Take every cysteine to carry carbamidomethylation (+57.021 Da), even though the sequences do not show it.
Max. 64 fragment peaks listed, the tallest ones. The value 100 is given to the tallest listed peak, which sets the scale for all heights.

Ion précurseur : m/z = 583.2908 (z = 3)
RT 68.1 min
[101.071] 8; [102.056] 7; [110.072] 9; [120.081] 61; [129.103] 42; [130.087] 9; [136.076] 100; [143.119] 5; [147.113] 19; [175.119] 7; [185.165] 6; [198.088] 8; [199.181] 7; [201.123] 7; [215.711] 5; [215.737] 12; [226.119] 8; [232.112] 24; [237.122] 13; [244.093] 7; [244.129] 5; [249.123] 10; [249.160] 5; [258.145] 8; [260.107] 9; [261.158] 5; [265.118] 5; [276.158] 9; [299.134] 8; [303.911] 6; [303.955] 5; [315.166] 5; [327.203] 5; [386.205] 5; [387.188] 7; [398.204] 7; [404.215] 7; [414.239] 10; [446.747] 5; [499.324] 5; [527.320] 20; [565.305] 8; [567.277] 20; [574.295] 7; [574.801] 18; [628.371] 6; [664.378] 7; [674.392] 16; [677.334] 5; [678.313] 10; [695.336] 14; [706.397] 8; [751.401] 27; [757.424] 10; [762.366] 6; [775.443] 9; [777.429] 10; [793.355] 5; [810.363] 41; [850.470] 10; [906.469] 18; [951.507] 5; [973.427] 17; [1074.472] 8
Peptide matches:
1. DKAVLFTYDQYQEK (prob. 99%)
Formula: C80H118N18O26
Bond coverage: 12 of 13
Order not shown by the fragments: D1-K2
Annotated peaks: immonium Q at 101.071 | immonium E at 102.056 | immonium F at 120.081 | y1-H2O at 129.103 | y1-NH3 at 130.087 | immonium Y at 136.076 | y1 at 147.113 | b2-H2O at 226.119 | int TY-CO at 237.122 | int DQ at 244.093 | b2 at 244.129 | int FT at 249.123 | y2-H2O at 258.145 | int LF at 261.158 | int TY at 265.118 | y2 at 276.158 | b3 at 315.166 | y3-H2O at 386.205 | y3-NH3 at 387.188 | y3 at 404.215 | b4 at 414.239 | a5 at 499.324 | b5 at 527.320 | y4 at 567.277 | b6 at 674.392 | y5-H2O at 677.334 | y5-NH3 at 678.313 | y5 at 695.336 | b7-H2O at 757.424 | b7 at 775.443 | y6 at 810.363 | y7 at 973.427 | y8 at 1074.472

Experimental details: Organism(s): Mus musculus. The proteins underwent trypsin digestion. Acquired on Q Exactive HF-X with HCD.